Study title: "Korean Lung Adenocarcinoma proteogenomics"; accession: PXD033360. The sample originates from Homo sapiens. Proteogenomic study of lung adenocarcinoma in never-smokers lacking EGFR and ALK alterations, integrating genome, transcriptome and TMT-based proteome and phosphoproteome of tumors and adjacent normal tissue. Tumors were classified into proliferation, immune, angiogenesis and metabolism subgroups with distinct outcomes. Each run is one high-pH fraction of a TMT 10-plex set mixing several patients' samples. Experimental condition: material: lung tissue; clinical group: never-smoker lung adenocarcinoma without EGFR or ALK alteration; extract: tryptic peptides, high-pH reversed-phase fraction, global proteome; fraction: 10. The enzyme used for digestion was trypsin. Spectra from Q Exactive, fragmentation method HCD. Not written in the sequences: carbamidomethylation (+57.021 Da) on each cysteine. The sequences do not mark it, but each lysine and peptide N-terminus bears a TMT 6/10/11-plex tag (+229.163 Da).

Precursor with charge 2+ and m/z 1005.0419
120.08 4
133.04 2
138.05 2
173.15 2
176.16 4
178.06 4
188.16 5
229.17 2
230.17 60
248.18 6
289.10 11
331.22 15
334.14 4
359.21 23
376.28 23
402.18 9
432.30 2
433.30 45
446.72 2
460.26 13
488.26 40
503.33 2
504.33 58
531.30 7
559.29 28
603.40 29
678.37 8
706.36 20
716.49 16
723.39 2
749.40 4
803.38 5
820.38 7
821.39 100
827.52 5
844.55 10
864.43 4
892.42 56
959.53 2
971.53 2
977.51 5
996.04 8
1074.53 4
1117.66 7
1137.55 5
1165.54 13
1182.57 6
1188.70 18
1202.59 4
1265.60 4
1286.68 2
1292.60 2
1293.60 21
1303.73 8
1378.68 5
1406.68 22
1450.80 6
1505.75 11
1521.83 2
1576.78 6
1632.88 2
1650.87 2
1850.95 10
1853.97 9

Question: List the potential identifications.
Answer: EEAFDAICQLVAGK (prob. 0.99)

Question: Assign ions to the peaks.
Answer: y1 +K at 376.28 | y2 +G at 433.30 | y3 +A at 504.33 | y4 +V at 603.40 | y5 +L at 716.49 | y6 +Q at 844.55 | y8 +IC at 1117.66 | y9 +A at 1188.70 | y10 +D at 1303.73 | y11 +F at 1450.80 | y12 +A at 1521.83 | y13 +E at 1650.87 | b1 +E at 359.21 | b2 +E at 488.26 | b3 +A at 559.29 | b4 +F at 706.36 | b5 +D at 821.39 | b6 +A at 892.42 | b8 +IC at 1165.54 | b9 +Q at 1293.60 | b10 +L at 1406.68 | b11 +V at 1505.75 | b12 +A at 1576.78 | y6-NH3 at 827.52 | b5-H2O at 803.38 | a1 at 331.22 | a2 at 460.26 | a3 at 531.30 | a4 at 678.37 | a6 at 864.43 | a8 at 1137.55 | a9 at 1265.60 | a10 at 1378.68 | parent-H2O++ at 996.04 | internal CQ at 289.10 | internal AFD at 334.14 | internal ICQ at 402.18 | imm F at 120.08 | imm C(cam) at 133.04 | whole tag at 230.17